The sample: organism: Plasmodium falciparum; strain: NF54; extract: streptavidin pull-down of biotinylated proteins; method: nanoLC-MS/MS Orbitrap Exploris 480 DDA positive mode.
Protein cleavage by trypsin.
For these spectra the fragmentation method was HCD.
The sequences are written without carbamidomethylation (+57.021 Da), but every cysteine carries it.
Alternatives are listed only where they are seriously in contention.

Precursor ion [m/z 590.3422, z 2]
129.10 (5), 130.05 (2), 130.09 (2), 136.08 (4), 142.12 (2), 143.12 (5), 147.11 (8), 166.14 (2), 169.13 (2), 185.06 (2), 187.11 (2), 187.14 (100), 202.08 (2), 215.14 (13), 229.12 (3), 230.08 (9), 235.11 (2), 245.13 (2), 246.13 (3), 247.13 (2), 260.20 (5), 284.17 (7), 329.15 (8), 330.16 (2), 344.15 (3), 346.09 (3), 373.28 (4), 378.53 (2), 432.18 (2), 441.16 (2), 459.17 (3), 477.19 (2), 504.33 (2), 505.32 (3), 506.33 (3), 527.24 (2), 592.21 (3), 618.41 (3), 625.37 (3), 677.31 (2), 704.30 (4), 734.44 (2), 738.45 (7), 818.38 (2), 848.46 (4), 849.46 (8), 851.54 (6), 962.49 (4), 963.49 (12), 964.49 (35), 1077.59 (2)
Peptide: NDVILDIIHK (confidence 0.99)
Modified residues: none
Chemical formula: C53H90N14O16
Calculated mass: 1178.6659 Da
Matched intensity: 17%
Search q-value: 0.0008
Neutral mass: 1178.670 Da
Marked peaks:
  129.10 y1-H2O+
  130.09 y1-NH3+
  147.11 y1+
  202.08 a2+
  230.08 b2+
  284.17 y2+
  329.15 b3+
  625.37 y5+
  738.45 y6+
  851.54 y7+